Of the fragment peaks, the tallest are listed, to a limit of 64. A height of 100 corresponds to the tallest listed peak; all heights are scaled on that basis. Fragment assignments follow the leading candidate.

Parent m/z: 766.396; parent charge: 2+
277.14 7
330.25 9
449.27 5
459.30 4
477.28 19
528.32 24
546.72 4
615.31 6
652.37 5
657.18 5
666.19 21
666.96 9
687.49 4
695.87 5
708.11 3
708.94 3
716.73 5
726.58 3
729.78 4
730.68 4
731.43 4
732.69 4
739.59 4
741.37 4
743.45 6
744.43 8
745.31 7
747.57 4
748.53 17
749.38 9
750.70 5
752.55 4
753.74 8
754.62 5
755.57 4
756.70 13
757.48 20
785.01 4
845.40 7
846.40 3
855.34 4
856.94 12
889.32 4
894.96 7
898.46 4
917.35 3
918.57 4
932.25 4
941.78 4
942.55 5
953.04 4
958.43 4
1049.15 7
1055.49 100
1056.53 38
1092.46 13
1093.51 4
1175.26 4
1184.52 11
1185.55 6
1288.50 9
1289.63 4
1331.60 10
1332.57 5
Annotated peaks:
| m/z | ion |
|---|---|
| 615.31 | y5 |
| 744.43 | y6 |
| 845.40 | y7 |
| 958.43 | y8 |
| 1055.49 | y9 |
| 528.32 | y9^2 |
| 1184.52 | y10 |
| 1331.60 | y11 |
| 666.19 | y11^2 |
| 477.28 | b4 |
| 917.35 | b8 |
| 1288.50 | b11 |
| 330.25 | b3-18 |
| 449.27 | a4 |
| 757.48 | p-18^2 |
| 846.40 | y7+i |
| 1056.53 | y9+i |
| 1185.55 | y10+i |
| 1289.63 | b11+i |
| 1332.57 | y11+i |
Likeliest peptide: VTFEPLTEEELPK [very high]
Elemental formula: C70H110N14O24 | Theoretical neutral mass: 1530.7817 Da | Share of listed intensity explained: 56%

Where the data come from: Organism(s): Magallana gigas. Cleavage enzyme: trypsin. Low-resolution MS/MS; allow 0.5 m/z on fragment masses.